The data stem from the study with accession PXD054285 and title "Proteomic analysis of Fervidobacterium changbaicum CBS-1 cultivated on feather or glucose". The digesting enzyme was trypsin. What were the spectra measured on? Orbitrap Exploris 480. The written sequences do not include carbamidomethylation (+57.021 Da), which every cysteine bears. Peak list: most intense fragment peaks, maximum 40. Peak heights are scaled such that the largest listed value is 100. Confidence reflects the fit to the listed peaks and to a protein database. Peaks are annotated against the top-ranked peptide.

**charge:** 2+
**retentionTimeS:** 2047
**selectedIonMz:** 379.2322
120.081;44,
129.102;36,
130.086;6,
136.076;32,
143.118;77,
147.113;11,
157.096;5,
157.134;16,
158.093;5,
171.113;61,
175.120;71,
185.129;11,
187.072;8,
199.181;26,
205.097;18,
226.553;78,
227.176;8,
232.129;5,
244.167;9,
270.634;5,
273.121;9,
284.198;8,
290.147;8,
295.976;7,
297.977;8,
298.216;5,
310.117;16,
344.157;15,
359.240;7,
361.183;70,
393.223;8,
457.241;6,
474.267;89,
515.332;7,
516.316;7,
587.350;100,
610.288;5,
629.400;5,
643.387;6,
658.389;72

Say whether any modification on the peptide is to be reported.
Negative.

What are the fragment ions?
175.12: y1; 290.15: y2; 361.18: y3; 474.27: y4; 587.35: y5; 658.39: y6; 171.11: b2; 284.20: b3; 158.09: y1-NH3; 273.12: y2-NH3; 344.16: y3-NH3; 457.24: y4-NH3; 143.12: a2; 157.13: internal-AL-CO; 185.13: internal-AL; 187.07: internal-AD; 199.18: internal-LI-CO; 227.18: internal-LI; 298.22: internal-ALI

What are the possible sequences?
VALIADR
Estimated probability: 99%

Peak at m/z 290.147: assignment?
Identity of m/z 290.147: y2 - the last 2 residues (DR), charge 1+.